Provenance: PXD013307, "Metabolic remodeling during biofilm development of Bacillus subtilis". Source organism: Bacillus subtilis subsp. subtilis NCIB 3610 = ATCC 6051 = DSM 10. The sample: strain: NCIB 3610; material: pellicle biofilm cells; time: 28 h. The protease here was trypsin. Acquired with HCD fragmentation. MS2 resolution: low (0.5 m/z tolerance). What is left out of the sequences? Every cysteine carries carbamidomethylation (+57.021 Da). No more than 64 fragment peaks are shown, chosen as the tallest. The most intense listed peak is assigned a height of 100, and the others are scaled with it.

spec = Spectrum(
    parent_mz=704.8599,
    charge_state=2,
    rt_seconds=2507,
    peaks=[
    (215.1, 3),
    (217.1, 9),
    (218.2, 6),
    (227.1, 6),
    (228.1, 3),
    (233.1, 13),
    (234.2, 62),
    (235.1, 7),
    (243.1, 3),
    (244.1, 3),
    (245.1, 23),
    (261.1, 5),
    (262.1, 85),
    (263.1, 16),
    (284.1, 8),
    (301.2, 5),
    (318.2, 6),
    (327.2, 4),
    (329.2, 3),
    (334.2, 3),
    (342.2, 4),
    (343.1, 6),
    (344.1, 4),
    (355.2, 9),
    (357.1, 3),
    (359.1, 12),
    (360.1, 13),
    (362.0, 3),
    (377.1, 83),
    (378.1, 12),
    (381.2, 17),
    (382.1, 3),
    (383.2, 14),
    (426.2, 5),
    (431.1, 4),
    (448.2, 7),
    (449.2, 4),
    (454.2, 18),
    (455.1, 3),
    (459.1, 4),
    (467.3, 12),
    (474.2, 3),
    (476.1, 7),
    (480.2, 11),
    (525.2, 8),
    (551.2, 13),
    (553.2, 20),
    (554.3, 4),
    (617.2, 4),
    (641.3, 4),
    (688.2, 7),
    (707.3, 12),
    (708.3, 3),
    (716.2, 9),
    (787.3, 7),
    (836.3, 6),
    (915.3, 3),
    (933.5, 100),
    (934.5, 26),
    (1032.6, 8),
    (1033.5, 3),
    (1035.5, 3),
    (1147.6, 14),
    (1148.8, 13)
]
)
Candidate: NFDVPEGVAVYAK
Certainty: 99%
Explained intensity: 68% | Protein: O-acetylserine dependent cystathionine beta-synthase (mccA, O05393) | Neutral mass: 1407.705 Da
Ions assigned: 381.2 y_3, 480.2 y_4, 551.2 y_5, 707.3 y_7, 836.3 y_8, 933.5 y_9, 467.3 y_9(2+), 1032.6 y_10, 1147.6 y_11, 262.1 b_2, 377.1 b_3, 476.1 b_4, 245.1 b_2-17, 359.1 b_3-18, 360.1 b_3-17, 459.1 b_4-17, 234.2 a_2, 448.2 a_4, 378.1 b_3 13C, 382.1 y_3 13C, 708.3 y_7 13C, 934.5 y_9 13C, 1033.5 y_10 13C, 1148.8 y_11 13C